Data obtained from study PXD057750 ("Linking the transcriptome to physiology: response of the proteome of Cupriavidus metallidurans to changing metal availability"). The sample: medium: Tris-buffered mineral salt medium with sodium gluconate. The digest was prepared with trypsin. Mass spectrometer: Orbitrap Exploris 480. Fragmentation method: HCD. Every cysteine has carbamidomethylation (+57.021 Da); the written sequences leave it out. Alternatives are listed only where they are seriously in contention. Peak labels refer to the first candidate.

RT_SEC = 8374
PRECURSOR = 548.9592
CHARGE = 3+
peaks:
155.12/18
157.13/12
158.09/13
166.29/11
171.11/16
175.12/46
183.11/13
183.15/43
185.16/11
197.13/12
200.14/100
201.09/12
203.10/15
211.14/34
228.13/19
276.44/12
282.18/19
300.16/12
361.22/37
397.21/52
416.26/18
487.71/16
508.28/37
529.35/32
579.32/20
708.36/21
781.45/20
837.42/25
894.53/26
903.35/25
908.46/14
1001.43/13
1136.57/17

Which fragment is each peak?
ion	m/z
y1	175.12
y3	361.22
y4	508.28
y5	579.32
y6	708.36
y7	837.42
y8	908.46
y10	1136.57
b2	228.13
y1-NH3	158.09
a2	200.14
internal IP-CO	183.15
internal AE	201.09
internal IP	211.14
internal PLA	282.18
internal LAD	300.16
internal PLAD	397.21

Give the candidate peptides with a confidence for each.
  NIPLADLAEEAFVSR | 0.99

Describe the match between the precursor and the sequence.
m/z (calc) = 548.9579; error = +2.4 ppm.

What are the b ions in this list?
b2.

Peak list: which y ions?
y1, y3, y4, y5, y6, y7, y8 and y10.

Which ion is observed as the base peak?
The m/z 200.14 peak is a2, meaning the first 2 residues (NI), charge 1+, minus CO.